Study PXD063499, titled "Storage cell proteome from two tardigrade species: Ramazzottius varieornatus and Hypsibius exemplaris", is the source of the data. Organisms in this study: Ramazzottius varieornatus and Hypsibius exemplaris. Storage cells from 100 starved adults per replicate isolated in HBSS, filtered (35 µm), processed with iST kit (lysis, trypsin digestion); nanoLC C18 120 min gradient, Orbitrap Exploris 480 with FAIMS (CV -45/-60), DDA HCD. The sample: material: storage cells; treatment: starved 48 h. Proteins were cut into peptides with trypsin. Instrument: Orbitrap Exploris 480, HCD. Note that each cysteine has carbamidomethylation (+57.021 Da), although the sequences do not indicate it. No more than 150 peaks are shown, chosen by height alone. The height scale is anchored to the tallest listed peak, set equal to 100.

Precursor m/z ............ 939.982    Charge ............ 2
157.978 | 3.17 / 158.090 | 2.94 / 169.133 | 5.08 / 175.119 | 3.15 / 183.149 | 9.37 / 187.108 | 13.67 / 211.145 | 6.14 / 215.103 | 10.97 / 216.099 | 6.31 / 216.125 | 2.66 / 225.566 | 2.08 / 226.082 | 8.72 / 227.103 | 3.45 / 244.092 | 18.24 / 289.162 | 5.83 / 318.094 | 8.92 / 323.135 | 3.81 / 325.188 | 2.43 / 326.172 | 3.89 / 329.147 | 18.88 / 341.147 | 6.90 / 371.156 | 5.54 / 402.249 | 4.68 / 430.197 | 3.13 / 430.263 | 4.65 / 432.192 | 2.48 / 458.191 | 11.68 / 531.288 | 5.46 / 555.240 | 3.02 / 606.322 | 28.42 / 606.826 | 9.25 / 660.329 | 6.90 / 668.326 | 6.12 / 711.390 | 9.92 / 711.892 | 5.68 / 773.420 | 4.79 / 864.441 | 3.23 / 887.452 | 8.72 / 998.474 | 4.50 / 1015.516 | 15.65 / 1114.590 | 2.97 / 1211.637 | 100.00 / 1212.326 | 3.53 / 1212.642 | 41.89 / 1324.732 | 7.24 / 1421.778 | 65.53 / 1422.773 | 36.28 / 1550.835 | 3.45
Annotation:
y1 +R	175.119
y2 +N	289.162
y3 +I	402.249
y4 +E	531.288
y5 +E	660.329
y6 +I	773.420
y7 +N	887.452
y8 +Q	1015.516
y9 +V	1114.590
y10 +P	1211.637
y10++	606.322
y11 +L	1324.732
y12 +P	1421.778
y12++	711.390
y13 +E	1550.835
b2 +DV	215.103
b3 +N	329.147
b4 +E	458.191
b5 +P	555.240
b6 +L	668.326
b8 +PV	864.441
y1-NH3	158.090
y8-NH3	998.474
a2	187.108
internal PL-CO	183.149
internal PL	211.145
internal NE-CO	216.099
internal NE-H2O	226.082
internal EP	227.103
internal NE	244.092
internal NEP-H2O	323.135
internal PVQ	325.188
internal NEP	341.147
y10++ M+1	606.826
y12++ M+1	711.892
y10 M+1	1212.642
y12 M+1	1422.773
Sequences that fit:
1) DVNEPLPVQNIEEINR, 0.99
PTMs: none; Formula: C80H131N23O29; Intensity explained: 92%; Backbone bonds with an ion: 14 of 15; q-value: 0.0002; Measured neutral mass: 1877.949 Da; Order taken from the database: D1-V2